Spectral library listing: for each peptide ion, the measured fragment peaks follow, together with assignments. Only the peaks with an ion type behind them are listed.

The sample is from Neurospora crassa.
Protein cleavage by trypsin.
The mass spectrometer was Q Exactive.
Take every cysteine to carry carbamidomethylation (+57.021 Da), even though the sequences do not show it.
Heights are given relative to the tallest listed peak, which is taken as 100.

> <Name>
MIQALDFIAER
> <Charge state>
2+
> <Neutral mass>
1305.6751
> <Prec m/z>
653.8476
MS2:
101.07|29 [imm. Q]
104.05|22 [imm. M]
120.08|23 [imm. F]
157.13|4 [internal AL-CO]
158.09|6 [y1-NH3]
175.12|37 [y1]
183.08|3 [internal AE-H2O]
185.13|5 [internal AL]
200.10|9 [internal QA]
201.09|5 [internal AE]
201.12|8 [internal LD-CO]
217.14|100 [a2]
229.12|6 [internal LD]
235.11|3 [internal DF-CO]
242.15|11 [internal IQ]
245.13|13 [b2]
263.10|5 [internal DF]
287.14|4 [y2-NH3]
300.16|5 [internal ALD]
304.16|4 [y2]
313.19|10 [internal IQA]
358.17|9 [y3-NH3]
373.19|16 [b3]
375.20|18 [y3]
376.19|8 [internal LDF]
444.23|6 [b4]
447.22|6 [internal ALDF]
488.28|13 [y4]
522.78|10 [y9-H2O^2+]
635.35|59 [y5]
750.38|34 [y6]
863.46|29 [y7]
934.50|39 [y8]
1044.54|9 [y9-H2O]
1045.53|17 [y9-NH3]
1062.56|22 [y9]
1175.63|3 [y10]
Certainty: almost certain, 99%

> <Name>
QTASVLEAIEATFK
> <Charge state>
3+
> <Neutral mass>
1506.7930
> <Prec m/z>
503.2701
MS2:
101.07|12 [a1]
102.06|100 [imm. E]
120.08|64 [imm. F]
129.10|60 [y1-H2O]
130.09|23 [y1-NH3]
147.11|41 [y1]
155.08|8 [internal TA-H2O]
157.13|45 [internal AI-CO]
173.09|21 [internal TA]
183.08|11 [internal EA-H2O]
185.13|18 [internal AI]
201.09|23 [internal EA]
212.10|11 [b2-H2O]
213.09|8 [b2-NH3]
215.14|17 [internal LE-CO]
230.11|17 [b2]
243.13|30 [internal LE]
276.17|10 [y2-H2O]
283.14|8 [b3-H2O]
284.12|22 [b3-NH3]
294.18|43 [y2]
314.17|21 [internal LEA]
370.17|25 [b4-H2O]
388.18|10 [b4]
395.23|33 [y3]
448.26|10 [y4-H2O]
466.27|38 [y4]
469.24|41 [b5-H2O]
487.25|16 [b5]
577.30|27 [y5-H2O]
582.33|12 [b6-H2O]
583.32|7 [b6-NH3]
595.31|68 [y5]
600.34|10 [b6]
708.39|32 [y6]
711.37|12 [b7-H2O]
779.43|27 [y7]
908.47|13 [y8]
Certainty: almost certain, 99%